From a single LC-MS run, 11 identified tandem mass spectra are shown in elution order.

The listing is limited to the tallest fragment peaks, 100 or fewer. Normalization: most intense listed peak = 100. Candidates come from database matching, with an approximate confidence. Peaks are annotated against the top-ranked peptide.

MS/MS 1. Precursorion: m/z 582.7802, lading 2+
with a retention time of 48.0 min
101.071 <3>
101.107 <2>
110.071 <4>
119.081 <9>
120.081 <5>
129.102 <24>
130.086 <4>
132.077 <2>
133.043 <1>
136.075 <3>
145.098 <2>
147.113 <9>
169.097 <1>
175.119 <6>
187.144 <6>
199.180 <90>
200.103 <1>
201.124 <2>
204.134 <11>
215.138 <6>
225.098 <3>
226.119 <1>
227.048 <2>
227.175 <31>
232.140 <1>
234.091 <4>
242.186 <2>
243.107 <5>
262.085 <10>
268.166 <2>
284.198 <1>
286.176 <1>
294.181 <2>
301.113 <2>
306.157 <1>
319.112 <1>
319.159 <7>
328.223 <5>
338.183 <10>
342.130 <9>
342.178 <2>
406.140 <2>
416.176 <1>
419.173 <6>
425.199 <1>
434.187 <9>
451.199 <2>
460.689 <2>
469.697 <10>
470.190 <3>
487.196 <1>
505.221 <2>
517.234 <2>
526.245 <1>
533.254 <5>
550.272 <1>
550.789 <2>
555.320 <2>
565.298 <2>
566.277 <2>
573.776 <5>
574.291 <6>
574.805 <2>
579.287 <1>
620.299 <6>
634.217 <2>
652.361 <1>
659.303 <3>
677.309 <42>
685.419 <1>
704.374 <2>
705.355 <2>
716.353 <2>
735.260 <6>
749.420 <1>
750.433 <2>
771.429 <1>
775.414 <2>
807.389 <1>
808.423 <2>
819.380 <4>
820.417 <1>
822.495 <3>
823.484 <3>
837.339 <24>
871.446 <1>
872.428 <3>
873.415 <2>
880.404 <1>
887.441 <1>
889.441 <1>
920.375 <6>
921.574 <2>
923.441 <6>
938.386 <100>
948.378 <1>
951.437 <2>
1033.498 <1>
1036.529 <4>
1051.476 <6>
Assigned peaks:
immonium K	101.107
y1-H2O	129.102
y1-NH3	130.086
immonium C(cam)	133.043
y1	147.113
IT-CO internal	187.144
a2	199.180
y2	204.134
IT internal	215.138
b2	227.175
TC[Carbamidomethyl]-CO internal	234.091
TC[Carbamidomethyl] internal	262.085
y3	319.159
b3	328.223
TC[Carbamidomethyl]GS internal	406.140
y4-H2O	416.176
y8++	419.173
y4	434.187
y9-H2O++	460.689
y9++	469.697
y10-H2O++	517.234
y5	533.254
precursor-H2O++	573.776
y7-H2O	659.303
y7	677.309
y8	837.339
y9-H2O	920.375
y9	938.386
y10	1051.476
Peptide: LITC[Carbamidomethyl]GSVDDGK (very strong)
Backbone bonds with an ion: 9 of 10
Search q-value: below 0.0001
Probably mixed in: KLDEQGVTFK, 2+, precursor 582.82. Ions: b2 242.186, y2 294.181, y7 808.423, b8 871.446, y8 923.441, y9 1036.529

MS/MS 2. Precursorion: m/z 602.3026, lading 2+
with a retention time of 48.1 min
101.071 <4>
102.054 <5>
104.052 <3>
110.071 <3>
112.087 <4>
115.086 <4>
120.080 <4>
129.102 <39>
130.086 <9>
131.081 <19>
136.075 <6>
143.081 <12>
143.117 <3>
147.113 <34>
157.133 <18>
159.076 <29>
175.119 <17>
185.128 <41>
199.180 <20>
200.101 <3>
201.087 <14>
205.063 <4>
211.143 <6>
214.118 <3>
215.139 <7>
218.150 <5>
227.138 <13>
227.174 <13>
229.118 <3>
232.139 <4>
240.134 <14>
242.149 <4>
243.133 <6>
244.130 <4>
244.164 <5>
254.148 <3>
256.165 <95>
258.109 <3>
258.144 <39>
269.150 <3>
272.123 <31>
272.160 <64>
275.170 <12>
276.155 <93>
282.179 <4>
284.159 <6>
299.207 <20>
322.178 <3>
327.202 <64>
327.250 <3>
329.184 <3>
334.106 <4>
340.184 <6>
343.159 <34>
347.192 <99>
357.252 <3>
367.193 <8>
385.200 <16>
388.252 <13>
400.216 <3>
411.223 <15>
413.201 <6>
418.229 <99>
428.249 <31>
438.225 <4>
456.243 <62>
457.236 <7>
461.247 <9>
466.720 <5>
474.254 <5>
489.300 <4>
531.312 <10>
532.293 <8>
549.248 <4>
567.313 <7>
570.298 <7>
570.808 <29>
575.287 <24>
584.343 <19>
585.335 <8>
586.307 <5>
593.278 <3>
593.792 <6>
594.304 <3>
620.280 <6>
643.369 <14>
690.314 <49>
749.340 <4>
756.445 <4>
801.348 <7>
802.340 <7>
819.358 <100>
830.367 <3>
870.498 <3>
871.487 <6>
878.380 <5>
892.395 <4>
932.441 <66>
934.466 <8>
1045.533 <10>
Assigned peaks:
immonium Q	101.071
immonium E	102.054
immonium R-NH3	112.087
a2	131.081
b2	159.076
y1	175.119
a3	244.164
b3-H2O	254.148
b3	272.160
y4	461.247
y8++	466.720
y5	575.287
precursor-NH3++	593.792
y6	690.314
y7-H2O	801.348
y7	819.358
y8	932.441
y9	1045.533
Peptide: SALLEDNGQTR (very strong)
Backbone bonds with an ion: 7 of 10
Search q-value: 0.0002

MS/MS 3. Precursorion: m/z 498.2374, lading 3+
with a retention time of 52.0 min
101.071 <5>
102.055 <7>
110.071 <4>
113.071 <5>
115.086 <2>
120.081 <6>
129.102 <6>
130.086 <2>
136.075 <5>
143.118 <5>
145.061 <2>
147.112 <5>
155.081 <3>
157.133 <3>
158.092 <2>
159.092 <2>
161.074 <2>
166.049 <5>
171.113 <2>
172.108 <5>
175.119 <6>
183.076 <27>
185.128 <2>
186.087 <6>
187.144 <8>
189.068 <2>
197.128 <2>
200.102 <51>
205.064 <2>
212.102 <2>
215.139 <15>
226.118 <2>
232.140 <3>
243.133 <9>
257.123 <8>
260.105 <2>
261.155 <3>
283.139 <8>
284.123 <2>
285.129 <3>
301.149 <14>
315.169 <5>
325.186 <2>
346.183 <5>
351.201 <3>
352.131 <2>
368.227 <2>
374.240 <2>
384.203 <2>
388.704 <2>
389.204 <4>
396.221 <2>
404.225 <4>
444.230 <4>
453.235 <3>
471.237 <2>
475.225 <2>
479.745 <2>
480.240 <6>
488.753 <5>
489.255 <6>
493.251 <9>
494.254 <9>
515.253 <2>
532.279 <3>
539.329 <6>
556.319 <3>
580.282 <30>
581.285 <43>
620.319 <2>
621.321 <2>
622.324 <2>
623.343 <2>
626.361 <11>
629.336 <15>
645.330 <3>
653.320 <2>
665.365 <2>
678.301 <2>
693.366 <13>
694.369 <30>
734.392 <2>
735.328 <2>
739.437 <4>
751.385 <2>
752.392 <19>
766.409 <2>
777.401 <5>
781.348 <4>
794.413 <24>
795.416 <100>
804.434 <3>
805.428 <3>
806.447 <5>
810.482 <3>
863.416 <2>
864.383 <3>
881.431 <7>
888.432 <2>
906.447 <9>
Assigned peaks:
immonium Q	101.071
immonium E	102.055
immonium H	110.071
immonium F	120.081
y1-NH3	158.092
y1	175.119
y5++	315.169
b3	384.203
y3	404.225
y4-NH3	515.253
y4	532.279
y5	629.336
b5	678.301
b6	735.328
Peptide: VFHFM[Oxidation]GEPQQTR (strong)
Backbone bonds with an ion: 7 of 11
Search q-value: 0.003
Probably mixed in: AQTLSFNGR, 2+, precursor 497.26. Ions: b2 200.102, y2 232.140, b3 301.149, y3 346.183, y4 493.251, y5 580.282, y6 693.366, y7 794.413

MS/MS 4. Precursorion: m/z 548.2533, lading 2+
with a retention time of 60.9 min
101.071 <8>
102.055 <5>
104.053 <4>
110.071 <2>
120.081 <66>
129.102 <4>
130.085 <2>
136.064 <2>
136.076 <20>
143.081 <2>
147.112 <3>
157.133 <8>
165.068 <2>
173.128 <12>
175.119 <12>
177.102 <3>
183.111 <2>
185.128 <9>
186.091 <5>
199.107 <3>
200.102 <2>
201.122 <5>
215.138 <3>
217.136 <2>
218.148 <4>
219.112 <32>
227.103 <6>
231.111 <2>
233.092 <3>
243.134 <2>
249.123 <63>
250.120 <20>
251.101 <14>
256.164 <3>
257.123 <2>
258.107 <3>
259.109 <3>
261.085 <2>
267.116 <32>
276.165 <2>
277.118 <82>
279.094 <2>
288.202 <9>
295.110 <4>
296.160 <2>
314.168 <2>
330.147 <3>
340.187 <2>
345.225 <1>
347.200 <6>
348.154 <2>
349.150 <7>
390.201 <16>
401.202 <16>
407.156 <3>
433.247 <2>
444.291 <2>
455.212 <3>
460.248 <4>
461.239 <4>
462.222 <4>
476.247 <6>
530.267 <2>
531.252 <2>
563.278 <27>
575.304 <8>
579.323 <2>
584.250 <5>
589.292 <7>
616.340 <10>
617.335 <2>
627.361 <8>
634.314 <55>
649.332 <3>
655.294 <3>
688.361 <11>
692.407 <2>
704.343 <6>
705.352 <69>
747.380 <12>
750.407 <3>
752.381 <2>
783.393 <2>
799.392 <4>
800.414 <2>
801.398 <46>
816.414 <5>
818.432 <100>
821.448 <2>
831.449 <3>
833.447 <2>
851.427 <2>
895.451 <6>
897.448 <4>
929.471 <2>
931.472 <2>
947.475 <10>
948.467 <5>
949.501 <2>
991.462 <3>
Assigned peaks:
immonium E	102.055
immonium M	104.053
y1-H2O	129.102
y1-NH3	130.085
immonium Y	136.076
y1	147.112
y2-NH3	201.122
y2	218.148
a2	267.116
b2	295.110
y7++	401.202
y4	462.222
y5	575.304
y6	704.343
y7-H2O	783.393
y7	801.398
Peptide: YMPEIDEAK (very strong)
Backbone bonds with an ion: 6 of 8
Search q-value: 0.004
Probably mixed in: FELAASEATR, 2+, precursor 547.78. Ions: y1 175.119, y2 276.165, b2 277.118, y3 347.200, b3 390.201, b4 461.239, y4 476.247, y5 563.278, y6 634.314, y7 705.352, y8 818.432, y9 947.475

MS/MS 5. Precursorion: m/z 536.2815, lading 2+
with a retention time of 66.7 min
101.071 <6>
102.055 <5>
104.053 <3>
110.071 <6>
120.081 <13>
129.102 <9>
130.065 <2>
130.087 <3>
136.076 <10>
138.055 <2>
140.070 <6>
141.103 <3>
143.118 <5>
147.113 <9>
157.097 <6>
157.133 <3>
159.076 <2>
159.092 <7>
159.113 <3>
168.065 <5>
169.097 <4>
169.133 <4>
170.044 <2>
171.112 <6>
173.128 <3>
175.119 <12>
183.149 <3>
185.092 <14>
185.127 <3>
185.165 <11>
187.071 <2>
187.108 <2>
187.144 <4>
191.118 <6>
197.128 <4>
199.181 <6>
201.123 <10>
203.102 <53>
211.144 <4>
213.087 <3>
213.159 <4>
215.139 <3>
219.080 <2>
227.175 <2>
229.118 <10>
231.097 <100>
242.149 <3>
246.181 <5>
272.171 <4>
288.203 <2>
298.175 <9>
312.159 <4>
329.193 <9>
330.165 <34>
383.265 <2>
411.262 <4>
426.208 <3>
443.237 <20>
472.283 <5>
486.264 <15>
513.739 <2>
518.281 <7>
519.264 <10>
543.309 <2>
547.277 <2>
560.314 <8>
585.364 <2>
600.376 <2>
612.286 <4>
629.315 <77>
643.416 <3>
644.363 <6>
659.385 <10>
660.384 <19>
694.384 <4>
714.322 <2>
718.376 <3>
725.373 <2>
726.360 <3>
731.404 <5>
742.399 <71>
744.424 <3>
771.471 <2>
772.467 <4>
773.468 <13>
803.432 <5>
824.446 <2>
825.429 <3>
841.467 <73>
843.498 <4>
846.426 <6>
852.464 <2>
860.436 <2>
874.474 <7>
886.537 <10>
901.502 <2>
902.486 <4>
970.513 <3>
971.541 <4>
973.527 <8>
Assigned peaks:
immonium E	102.055
immonium W	159.092
y1	175.119
VI-CO internal	185.165
EV-CO internal	201.123
a2	203.102
b2-H2O	213.087
VI internal	213.159
EV internal	229.118
b2	231.097
y2	272.171
y3	329.193
b3	330.165
y4-NH3	426.208
y4	443.237
y5-NH3	612.286
y5	629.315
y6	742.399
y7-NH3	824.446
y7	841.467
y8	970.513
Peptide: TEVIWNGPR (very strong)
Backbone bonds with an ion: 8 of 8
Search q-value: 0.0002
Probably mixed in: SPLIVGQVTR, 2+, precursor 535.32. Ions: b2 185.092, b3 298.175, b4 411.262, y5 560.314, y6 659.385, y7 772.467

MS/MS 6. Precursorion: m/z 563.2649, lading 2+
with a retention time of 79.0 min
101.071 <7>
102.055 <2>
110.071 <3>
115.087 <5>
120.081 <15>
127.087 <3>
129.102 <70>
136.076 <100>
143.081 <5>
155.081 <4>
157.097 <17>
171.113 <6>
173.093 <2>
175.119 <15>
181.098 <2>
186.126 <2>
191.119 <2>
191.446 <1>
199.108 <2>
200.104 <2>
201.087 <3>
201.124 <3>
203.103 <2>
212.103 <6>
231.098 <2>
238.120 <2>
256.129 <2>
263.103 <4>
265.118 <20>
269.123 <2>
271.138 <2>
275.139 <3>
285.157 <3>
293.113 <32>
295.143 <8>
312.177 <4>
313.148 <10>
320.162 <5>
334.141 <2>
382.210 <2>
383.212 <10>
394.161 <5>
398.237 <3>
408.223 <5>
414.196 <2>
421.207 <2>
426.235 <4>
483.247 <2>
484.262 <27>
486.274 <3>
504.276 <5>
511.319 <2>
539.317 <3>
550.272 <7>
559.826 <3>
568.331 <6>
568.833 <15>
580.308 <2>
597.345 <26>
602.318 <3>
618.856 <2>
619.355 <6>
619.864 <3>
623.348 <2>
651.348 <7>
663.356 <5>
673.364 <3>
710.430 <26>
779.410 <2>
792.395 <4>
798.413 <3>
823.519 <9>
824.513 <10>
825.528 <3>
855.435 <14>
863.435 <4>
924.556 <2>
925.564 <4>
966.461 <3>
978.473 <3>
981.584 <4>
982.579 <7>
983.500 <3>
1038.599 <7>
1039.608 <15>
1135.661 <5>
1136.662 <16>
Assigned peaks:
immonium E	102.055
immonium F	120.081
y1	175.119
b2	263.103
b3	334.141
y5	550.272
y6	663.356
y7	792.395
y8	863.435
y9	978.473
Peptide: FDAELGFNGR (strong)
Backbone bonds with an ion: 6 of 9
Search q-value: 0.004
Probably mixed in: GVYETPGGTILLTAHR, 3+, precursor 562.30. Ions: b2 157.097, y2 312.177, b3 320.162, y3 383.212, y4 484.262, y5 597.345, y6 710.430, y7 823.519, y8 924.556, y9 981.584, y10 1038.599, y11 1135.661

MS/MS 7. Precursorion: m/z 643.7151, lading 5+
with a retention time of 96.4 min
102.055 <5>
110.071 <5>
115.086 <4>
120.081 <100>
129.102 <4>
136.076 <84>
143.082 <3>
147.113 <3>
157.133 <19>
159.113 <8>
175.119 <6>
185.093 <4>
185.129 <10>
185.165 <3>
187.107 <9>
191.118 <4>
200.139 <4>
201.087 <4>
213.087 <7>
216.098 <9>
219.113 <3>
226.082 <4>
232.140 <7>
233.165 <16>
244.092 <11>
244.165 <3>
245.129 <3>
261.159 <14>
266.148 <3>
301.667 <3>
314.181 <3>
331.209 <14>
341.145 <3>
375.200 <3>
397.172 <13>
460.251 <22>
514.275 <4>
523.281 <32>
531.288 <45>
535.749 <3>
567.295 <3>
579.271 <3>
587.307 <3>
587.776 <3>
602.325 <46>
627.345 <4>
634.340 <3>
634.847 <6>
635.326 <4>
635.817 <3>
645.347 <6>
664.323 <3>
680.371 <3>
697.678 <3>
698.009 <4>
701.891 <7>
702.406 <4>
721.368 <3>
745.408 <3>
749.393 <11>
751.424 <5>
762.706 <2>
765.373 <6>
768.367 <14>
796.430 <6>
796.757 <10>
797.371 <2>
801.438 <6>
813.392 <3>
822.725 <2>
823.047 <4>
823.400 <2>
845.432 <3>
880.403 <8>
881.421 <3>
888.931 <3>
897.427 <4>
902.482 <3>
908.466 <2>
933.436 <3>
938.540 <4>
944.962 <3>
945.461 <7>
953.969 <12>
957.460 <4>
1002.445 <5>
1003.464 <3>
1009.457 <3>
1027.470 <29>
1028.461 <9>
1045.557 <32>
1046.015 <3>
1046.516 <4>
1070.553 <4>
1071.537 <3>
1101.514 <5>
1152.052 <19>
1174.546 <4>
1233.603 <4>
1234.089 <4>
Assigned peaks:
immonium E	102.055
immonium H	110.071
AA-CO internal	115.086
immonium F	120.081
immonium Y	136.076
AA internal	143.082
IA-CO internal	157.133
y1	175.119
PS internal	185.093
IA internal	185.129
FA-CO internal	191.118
AE internal	201.087
PD internal	213.087
DQ-CO internal	216.098
FA internal	219.113
y2	232.140
DQ internal	244.092
y5++	266.148
y6++	301.667
y3-NH3	314.181
y3	331.209
y7++	375.200
PSPD internal	397.172
y4	460.251
y5	531.288
b9++	535.749
b10++	579.271
y6	602.325
b19+++	697.678
b19+++ iso1	698.009
y7	749.393
b21+++	768.367
b22+++	822.725
y23+++	823.400
b16++	897.427
b8	933.436
b17-H2O++	944.962
b17-NH3++	945.461
b17++	953.969
b19++	1046.015
b19++ iso1	1046.516
b21++	1152.052
Peptide: FDQDKIADHSTSLPHTIPSPDYFAAEVGR (very strong)
Backbone bonds with an ion: 15 of 28
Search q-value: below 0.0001

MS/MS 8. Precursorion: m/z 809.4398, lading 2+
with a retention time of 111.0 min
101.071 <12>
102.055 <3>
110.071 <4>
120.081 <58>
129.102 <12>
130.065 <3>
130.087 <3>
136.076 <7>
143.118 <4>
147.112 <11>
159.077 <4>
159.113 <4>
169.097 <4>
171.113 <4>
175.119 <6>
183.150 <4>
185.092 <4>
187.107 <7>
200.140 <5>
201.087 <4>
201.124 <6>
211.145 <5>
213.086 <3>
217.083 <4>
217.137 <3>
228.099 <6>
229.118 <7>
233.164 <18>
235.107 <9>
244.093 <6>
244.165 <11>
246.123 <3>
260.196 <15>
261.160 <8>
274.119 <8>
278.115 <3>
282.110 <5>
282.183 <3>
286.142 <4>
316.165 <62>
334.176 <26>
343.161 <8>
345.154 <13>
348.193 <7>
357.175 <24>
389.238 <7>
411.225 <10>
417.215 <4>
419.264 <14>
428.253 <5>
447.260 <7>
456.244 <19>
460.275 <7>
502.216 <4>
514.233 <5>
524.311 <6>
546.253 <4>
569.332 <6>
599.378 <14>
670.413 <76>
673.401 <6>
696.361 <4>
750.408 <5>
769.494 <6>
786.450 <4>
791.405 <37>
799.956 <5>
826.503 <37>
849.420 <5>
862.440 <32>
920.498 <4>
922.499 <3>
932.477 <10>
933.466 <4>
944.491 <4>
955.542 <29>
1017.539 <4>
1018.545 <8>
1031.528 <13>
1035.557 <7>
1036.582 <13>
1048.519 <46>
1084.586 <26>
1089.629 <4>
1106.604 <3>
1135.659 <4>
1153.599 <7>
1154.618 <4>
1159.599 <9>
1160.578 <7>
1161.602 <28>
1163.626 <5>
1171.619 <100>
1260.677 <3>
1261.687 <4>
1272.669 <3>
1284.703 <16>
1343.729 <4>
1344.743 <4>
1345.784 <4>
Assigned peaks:
immonium E	102.055
immonium F	120.081
y1-H2O	129.102
y1-NH3	130.087
y1	147.112
a2	159.113
b2-H2O	169.097
PL-CO internal	183.150
b2	187.107
AE internal	201.087
IS internal	201.124
PL internal	211.145
SE internal	217.083
FI-CO internal	233.164
SF internal	235.107
y2	260.196
FI internal	261.160
PLA internal	282.183
b3-H2O	316.165
b3	334.176
SFI internal	348.193
y3	389.238
PLAE internal	411.225
a4	419.264
b4	447.260
y4	460.275
y6	670.413
y8	826.503
y9	955.542
y10	1084.586
y11-H2O	1153.599
y11	1171.619
y12	1284.703
Peptide: VSFISEEGVPLAELK (very strong)
Backbone bonds with an ion: 11 of 14
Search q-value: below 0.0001
Probably mixed in: SWALQSDEILAEVR, 2+, precursor 808.92. Ions: y1 175.119, b2 274.119, b3 345.154, y9 1031.528, y10 1159.599, y11 1272.669

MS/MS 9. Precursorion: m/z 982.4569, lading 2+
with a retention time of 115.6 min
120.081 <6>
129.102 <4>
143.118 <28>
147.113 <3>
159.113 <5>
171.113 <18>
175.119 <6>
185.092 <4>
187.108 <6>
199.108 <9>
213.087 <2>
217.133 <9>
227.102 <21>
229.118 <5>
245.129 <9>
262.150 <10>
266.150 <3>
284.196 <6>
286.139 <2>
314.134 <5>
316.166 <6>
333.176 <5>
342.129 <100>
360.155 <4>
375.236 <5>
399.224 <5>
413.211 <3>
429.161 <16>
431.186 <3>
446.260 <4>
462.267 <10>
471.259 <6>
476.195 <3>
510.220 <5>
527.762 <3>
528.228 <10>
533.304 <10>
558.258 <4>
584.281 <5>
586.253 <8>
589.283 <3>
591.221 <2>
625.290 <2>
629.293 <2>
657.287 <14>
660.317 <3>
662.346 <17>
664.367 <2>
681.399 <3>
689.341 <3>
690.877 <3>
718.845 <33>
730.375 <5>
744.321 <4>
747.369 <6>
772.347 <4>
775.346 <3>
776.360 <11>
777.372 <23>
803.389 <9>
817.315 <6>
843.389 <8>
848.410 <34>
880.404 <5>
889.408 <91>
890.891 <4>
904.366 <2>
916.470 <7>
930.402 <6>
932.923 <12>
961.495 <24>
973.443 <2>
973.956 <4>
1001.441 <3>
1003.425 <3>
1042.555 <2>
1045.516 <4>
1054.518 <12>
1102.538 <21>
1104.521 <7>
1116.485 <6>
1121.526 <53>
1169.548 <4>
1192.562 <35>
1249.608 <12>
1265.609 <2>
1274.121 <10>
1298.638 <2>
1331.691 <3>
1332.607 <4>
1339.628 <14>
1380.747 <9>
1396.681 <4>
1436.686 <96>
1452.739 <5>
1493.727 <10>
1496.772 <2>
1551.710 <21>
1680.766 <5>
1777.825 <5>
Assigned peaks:
immonium F	120.081
a2	159.113
y1	175.119
SP internal	185.092
b2	187.108
PE-CO internal	199.108
DP internal	213.087
PF-CO internal	217.133
PE internal	227.102
PF internal	245.129
y2	262.150
b3-H2O	266.150
SPE internal	314.134
PFA internal	316.166
PED internal	342.129
DPF internal	360.155
y3	375.236
SPED internal	429.161
y4	462.267
PFAC[Carbamidomethyl] internal	476.195
b5-H2O	510.220
b5	528.228
y5	533.304
PEDPF internal	586.253
PFAC[Carbamidomethyl]L internal	589.283
PEDPFA internal	657.287
PFAC[Carbamidomethyl]LA internal	660.317
y6	662.346
y13++	718.845
b7	772.347
y14++	776.360
y7	777.372
b8	843.389
y8	848.410
y16-H2O++	880.404
y16++	889.408
y17++	932.923
y9	961.495
precursor-H2O++	973.443
b9	1003.425
y10	1121.526
y11	1192.562
y12	1339.628
y13	1436.686
y14	1551.710
y15	1680.766
Peptide: VSPEDPFAC[Carbamidomethyl]LADEASLSR (very strong)
Backbone bonds with an ion: 17 of 17
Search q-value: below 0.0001

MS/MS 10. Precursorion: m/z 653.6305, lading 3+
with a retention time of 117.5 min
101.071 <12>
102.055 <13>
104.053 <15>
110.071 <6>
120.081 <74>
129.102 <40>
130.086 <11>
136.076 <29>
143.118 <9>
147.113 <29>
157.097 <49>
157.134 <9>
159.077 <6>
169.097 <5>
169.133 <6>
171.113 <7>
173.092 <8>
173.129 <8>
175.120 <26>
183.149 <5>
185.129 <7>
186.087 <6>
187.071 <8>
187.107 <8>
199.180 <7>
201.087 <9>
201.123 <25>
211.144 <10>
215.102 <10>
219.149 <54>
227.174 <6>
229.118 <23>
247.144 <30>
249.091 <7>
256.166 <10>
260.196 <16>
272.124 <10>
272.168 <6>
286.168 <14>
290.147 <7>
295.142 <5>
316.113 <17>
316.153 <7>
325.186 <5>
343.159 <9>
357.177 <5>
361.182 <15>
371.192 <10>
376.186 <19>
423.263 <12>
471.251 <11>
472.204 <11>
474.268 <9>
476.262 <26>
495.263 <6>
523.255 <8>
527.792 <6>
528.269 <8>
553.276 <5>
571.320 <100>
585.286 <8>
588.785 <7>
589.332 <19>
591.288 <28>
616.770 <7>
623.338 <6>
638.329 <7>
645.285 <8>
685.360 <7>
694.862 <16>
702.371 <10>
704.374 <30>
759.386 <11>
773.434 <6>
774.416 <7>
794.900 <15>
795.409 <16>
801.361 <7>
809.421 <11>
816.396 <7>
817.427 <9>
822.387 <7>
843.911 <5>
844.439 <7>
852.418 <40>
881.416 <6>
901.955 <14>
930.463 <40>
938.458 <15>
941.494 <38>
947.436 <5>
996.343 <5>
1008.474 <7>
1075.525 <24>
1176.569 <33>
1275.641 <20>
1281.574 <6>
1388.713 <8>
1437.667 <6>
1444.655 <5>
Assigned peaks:
immonium E	102.055
immonium M	104.053
immonium F	120.081
y1	175.120
a2	219.149
b2	247.144
y5++	286.168
y2	290.147
y3	361.182
b3	376.186
y4	474.268
a4	495.263
b4	523.255
y5	571.320
y11++	616.770
y12++	645.285
y6	702.371
y7	816.396
b8	881.416
Peptide: FVEFFGPGM[Oxidation]DNMPLADR (strong) / FVEFFGPGMDNM[Oxidation]PLADR (very weak)
Positional isomers that this scan does not fully resolve.
Backbone bonds with an ion: 13 of 16
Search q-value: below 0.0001
Probably mixed in: VGVDAEIVTHEWAEYLK, 3+, precursor 653.67. Ions: y1 147.113, b2 157.097, b3 256.166, y2 260.196, b4 371.192, y3 423.263, y5 623.338, y6 809.421, y7 938.458, y8 1075.525, y9 1176.569, y10 1275.641, y11 1388.713

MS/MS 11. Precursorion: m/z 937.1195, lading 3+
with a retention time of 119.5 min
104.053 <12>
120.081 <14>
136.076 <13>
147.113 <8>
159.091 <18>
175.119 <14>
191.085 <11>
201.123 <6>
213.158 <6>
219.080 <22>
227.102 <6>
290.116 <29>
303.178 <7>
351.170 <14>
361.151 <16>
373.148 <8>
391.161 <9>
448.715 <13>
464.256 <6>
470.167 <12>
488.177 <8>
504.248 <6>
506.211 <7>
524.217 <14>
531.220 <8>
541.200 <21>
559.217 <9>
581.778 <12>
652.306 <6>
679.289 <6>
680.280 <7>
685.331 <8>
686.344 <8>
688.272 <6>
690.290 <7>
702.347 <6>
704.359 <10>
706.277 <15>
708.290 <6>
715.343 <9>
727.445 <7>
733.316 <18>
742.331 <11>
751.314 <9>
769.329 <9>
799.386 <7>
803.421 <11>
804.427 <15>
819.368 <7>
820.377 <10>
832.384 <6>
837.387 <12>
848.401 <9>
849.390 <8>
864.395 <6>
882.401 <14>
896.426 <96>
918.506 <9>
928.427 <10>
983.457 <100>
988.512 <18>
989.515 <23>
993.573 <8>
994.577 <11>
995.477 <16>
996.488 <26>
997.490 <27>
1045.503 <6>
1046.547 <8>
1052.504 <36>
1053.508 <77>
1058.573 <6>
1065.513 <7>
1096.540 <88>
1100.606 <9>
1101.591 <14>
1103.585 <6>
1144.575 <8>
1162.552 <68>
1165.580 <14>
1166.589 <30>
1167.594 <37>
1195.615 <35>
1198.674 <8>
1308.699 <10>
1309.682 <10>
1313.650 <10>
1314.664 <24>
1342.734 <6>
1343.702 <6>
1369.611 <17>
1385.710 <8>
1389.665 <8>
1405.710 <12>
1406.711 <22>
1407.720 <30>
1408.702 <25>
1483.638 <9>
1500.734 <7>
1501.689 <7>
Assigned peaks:
immonium M	104.053
immonium F	120.081
immonium Y	136.076
y1	175.119
a2	191.085
b2	219.080
b3	290.116
b4	361.151
y7++	448.715
b5-H2O	506.211
b5	524.217
b7-H2O	680.280
y5	685.331
b8-H2O	751.314
b8	769.329
y6	799.386
b9-H2O	864.395
b9	882.401
y7	896.426
y8	983.457
y9	1096.540
y10	1195.615
y11	1308.699
b15-H2O	1483.638
Peptide: SMAAYSSALSSQDTTLVLSPNSEFFR (very strong)
Backbone bonds with an ion: 14 of 25
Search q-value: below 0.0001
Probably mixed in: EGWDAFIGPEGTFIGM[Oxidation]K, 2+, precursor 935.94. Ions: y1 147.113, y3 351.170, b3 373.148, y4 464.256, b4 488.177, b5 559.217, b7 819.368, y10 1052.504

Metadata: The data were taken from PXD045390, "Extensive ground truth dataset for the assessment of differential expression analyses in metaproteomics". The protein sample was treated with trypsin for digestion. The instrument in this experiment was Orbitrap Exploris 480; ions were fragmented by HCD.